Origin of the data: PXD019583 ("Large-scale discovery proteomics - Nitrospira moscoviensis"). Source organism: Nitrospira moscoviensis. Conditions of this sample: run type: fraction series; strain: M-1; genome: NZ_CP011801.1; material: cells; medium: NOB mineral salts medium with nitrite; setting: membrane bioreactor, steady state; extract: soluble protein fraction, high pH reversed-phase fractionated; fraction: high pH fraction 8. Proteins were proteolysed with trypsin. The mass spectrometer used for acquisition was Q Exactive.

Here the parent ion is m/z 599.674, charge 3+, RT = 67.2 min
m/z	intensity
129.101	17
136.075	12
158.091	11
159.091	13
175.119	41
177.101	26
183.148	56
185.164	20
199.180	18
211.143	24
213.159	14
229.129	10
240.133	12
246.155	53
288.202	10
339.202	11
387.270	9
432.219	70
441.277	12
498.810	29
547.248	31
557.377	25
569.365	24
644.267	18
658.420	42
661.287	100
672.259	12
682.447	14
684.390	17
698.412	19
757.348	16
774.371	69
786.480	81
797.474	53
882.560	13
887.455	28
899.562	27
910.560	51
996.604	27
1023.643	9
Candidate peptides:
* VLEKVDILIINDGEAR (99%)
Calculated monoisotopic mass: 1796.0044 Da | Share of listed intensity explained: 57% | Bond coverage: 11 of 15 | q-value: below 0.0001 | Protein match: Putative Carbohydrate/purine kinase, PfkB family (NITMOv2_3689, A0A0K2GGL4) | Position in protein: 161-176 | Taxon: Nitrospira moscoviensis | Neutral mass: 1796.000 Da | Residues whose order the peaks leave open: V1-L2, E3-V5, G13-E14
Ions assigned:
* 661.287 = y6
* 432.219 = y4
* 774.371 = y7
* 246.155 = y2
* 797.474 = b7
* 910.560 = b8
* 175.119 = y1
* 547.248 = y5
* 887.455 = y8
* 569.365 = b5
* 185.164 = a2
* 644.267 = y6-17
* 684.390 = b6
* 757.348 = y7-17
* 213.159 = b2
* 882.560 = a8
* 158.091 = y1-17
* 229.129 = y2-17
* 1023.643 = b9